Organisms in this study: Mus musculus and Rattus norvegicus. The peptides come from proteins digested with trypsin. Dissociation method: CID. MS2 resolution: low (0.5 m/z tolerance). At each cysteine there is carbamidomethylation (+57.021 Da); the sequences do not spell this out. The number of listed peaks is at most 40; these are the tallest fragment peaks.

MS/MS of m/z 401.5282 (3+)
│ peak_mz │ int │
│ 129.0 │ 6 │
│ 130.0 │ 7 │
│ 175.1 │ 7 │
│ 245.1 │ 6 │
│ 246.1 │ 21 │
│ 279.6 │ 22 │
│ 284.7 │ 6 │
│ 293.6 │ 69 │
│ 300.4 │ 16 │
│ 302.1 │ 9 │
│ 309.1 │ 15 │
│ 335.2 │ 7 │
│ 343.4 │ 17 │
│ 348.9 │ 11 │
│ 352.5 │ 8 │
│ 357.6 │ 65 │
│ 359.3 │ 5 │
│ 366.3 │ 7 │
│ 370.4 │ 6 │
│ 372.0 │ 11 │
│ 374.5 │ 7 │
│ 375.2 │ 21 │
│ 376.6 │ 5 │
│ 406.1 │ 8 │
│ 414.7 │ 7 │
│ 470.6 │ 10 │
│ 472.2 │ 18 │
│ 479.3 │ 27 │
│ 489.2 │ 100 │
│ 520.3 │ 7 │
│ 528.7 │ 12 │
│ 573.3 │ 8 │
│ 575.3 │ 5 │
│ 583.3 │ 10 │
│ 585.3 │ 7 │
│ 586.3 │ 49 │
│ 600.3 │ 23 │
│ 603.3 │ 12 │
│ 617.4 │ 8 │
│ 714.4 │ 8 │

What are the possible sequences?
REGGWQNEAR
Assignment confidence: almost certain, 99%
Not ruled out: nothing close

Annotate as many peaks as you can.
175.1 is y1, 245.1 is y4++, 246.1 is y2, 284.7 is b5-H2O++, 293.6 is b5++, 309.1 is y5++, 348.9 is b6-H2O++, 357.6 is b6++, 375.2 is y3, 414.7 is b7++, 472.2 is y4-NH3, 479.3 is b8++, 489.2 is y4, 586.3 is b5, 600.3 is y5-NH3, 617.4 is y5, 714.4 is b6

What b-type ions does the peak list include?
b5, b6, b7 and b8.

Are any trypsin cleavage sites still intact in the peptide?
The sequence shows 1: after R1.